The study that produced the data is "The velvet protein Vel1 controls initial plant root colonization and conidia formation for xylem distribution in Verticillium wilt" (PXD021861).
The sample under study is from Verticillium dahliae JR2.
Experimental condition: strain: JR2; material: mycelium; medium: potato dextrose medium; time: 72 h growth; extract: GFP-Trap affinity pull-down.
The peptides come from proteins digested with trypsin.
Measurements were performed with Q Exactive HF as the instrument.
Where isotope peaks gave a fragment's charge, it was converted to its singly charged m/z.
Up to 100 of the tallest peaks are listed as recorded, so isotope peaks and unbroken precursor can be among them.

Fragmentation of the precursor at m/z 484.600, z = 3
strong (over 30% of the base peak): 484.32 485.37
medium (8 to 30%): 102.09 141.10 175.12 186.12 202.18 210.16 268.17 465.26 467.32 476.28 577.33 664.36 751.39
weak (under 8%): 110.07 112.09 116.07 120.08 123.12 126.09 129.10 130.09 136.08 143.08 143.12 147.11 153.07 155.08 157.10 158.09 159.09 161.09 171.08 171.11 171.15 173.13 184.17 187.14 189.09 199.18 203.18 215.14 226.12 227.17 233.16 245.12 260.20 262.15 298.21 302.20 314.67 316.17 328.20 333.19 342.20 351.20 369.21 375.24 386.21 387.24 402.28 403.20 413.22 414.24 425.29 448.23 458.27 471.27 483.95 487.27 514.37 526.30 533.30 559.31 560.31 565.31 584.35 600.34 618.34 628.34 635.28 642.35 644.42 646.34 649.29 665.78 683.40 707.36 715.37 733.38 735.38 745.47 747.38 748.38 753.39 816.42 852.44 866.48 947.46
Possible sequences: {"(cam)-KFPGLTSSTTLSR": "fairly confident, 85%", "K(cam)FPGLTSSTTLSR": "doubtful, 5%"}
Positional isomers that this scan does not fully resolve.
Calculated monoisotopic mass: 1450.7780 Da
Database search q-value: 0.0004
Precursor neutral mass: 1450.778 Da
Peak annotations (first sequence):
* 112.09 = immonium R-NH3
* 120.08 = immonium F
* 158.09 = y1-NH3
* 175.12 = y1
* 186.12 = b1
* 245.12 = y2-NH3
* 262.15 = y2
* 268.17 = internal PGL
* 316.17 = b2-NH3
* 333.19 = b2
* 342.20 = b6-H2O++
* 351.20 = b6++
* 369.21 = internal PGLT
* 375.24 = y3
* 413.22 = b3-NH3
* 458.27 = y4-H2O
* 476.28 = y4
* 487.27 = b4
* 577.33 = y5
* 600.34 = b5
* 664.36 = y6
* 683.40 = b6-H2O
* 733.38 = y7-H2O
* 751.39 = y7
* 852.44 = y8